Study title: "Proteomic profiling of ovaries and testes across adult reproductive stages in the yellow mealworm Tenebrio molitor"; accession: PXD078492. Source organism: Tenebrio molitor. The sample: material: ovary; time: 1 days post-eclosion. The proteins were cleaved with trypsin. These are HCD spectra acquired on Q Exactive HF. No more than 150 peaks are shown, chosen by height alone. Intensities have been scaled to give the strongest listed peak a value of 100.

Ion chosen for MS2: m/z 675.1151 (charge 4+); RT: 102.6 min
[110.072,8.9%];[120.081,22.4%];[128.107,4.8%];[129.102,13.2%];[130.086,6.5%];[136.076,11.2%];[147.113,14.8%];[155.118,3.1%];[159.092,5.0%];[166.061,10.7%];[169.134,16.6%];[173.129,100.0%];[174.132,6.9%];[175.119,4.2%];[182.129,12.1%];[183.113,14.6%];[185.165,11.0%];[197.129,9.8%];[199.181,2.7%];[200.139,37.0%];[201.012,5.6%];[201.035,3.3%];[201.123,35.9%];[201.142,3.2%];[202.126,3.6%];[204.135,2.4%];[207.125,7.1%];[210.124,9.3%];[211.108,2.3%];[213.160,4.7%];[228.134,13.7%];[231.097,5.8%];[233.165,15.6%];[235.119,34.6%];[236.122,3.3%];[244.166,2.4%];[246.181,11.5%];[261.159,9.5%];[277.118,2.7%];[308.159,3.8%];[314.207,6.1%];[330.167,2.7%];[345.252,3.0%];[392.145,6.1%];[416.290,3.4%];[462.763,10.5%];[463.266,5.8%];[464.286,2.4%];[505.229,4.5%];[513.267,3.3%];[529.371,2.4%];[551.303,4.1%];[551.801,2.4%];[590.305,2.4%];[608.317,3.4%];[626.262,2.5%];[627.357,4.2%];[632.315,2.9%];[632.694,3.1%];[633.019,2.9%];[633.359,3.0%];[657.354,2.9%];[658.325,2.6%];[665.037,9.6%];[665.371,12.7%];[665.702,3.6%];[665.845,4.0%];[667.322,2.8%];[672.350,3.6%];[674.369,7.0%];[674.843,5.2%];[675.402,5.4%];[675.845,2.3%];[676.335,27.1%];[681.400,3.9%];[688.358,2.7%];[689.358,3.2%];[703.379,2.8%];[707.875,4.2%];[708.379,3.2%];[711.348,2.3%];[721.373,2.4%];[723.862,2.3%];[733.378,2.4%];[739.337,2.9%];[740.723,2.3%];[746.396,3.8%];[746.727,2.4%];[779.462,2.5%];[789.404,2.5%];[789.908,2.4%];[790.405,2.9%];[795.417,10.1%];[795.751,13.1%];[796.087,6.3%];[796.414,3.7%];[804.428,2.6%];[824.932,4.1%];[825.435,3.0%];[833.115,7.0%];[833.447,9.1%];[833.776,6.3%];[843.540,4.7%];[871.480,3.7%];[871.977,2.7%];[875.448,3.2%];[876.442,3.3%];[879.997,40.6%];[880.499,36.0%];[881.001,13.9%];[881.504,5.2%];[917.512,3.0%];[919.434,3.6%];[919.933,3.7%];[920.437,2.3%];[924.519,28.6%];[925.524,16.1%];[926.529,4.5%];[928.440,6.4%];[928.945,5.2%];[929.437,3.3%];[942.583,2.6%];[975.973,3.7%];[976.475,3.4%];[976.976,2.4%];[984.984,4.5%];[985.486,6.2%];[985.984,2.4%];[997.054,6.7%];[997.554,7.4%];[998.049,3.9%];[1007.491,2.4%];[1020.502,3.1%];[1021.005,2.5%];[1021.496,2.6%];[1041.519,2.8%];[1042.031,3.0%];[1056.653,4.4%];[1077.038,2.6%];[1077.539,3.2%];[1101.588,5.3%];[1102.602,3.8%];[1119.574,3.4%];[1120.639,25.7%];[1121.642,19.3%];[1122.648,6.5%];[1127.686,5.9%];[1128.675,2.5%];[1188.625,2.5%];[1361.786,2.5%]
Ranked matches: {"SIIFEDPHPVNSPHANVNSILAVVK": "very high"}
Intensity explained: 55%; Bonds covered: 17 of 24; Species: Tenebrio molitor; Measured neutral mass: 2696.431 Da; Order not shown by the fragments: S1-I2, P9-S12, P13-H14, N16-V17, S19-I20
Labelled peaks:
110.07 imm(H)
120.08 imm(F)
129.10 y1-H2O
130.09 y1-NH3
147.11 y1
169.13 int PV-CO
173.13 y3++
183.11 b2-H2O
197.13 int PV
201.12 b2
202.13 b2 M+1
207.13 int PH-CO
233.17 int IF-CO
235.12 int PH
236.12 int PH M+1
246.18 y2
261.16 int IF
277.12 int FE
314.21 b3
345.25 y3
392.15 int FED
416.29 y4
505.23 int IFED
529.37 y5
632.32 int PHPVNS
632.69 y18+++
665.04 y19+++
665.37 y19+++ M+1
665.70 y19+++ M+2
681.40 y13++
703.38 y20+++
746.40 y21+++
746.73 y21+++ M+1
795.42 y22+++
795.75 y22+++ M+1
796.09 y22+++ M+2
833.12 y23+++
833.45 y23+++ M+1
833.78 y23+++ M+2
843.54 y8
871.48 y17-NH3++
871.98 y17-NH3++ M+1
880.00 y17++
880.50 y17++ M+1
881.00 y17++ M+2
881.50 y17++ M+3
975.97 b18-H2O++
976.48 b18-H2O++ M+1
976.98 b18-H2O++ M+2
984.98 b18++
985.49 b18++ M+1
985.98 b18++ M+2
997.05 y19++
997.55 y19++ M+1
998.05 y19++ M+2
1056.65 y10
1127.69 y11
1361.79 y13